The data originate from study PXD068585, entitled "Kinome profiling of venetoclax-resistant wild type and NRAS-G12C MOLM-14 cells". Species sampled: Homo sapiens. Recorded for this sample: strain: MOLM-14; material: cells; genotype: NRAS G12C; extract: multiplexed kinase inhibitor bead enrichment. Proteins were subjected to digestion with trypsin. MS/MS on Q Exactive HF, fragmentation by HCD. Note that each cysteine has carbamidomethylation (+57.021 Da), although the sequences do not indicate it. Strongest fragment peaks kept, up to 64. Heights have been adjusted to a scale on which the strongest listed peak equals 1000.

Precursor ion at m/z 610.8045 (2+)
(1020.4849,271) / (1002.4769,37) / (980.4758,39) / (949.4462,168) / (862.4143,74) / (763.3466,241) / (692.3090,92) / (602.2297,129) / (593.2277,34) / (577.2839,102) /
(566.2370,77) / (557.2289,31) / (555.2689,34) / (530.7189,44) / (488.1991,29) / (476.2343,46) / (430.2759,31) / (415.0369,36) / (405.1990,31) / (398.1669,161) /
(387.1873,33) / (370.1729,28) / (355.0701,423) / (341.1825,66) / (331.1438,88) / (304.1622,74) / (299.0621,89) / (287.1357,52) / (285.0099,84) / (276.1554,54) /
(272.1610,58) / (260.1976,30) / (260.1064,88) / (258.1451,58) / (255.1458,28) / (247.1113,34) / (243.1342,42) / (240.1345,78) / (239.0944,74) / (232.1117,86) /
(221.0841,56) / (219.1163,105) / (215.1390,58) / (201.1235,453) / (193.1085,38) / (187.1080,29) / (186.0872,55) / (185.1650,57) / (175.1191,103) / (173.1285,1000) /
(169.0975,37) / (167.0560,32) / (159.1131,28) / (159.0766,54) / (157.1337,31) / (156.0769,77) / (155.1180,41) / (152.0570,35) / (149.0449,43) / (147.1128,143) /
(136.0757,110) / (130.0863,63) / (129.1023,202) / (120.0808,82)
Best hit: SIASVADTAEEK [99%]
Modified residues: none
Precursor error: +1.0 ppm
Bond coverage: 10 of 11
Protein match: Importin-5 (IPO5, O00410)
Protein positions: 515-526
Organism: Homo sapiens
Order not shown by the fragments: S1-I2
Labelled peaks:
129.1023,y(1)-H2O
130.0863,y(1)-NH3
147.1128,y(1)
159.0766,int AS
159.1131,int SV-CO
169.0975,int SV-H2O
173.1285,a(2)
187.1080,int SV
201.1235,b(2)
258.1451,y(2)-H2O
272.1610,b(3)
276.1554,y(2)
341.1825,b(4)-H2O
387.1873,y(3)-H2O
405.1990,y(3)
476.2343,y(4)
577.2839,y(5)
692.3090,y(6)
763.3466,y(7)
862.4143,y(8)
949.4462,y(9)
1002.4769,y(10)-H2O
1020.4849,y(10)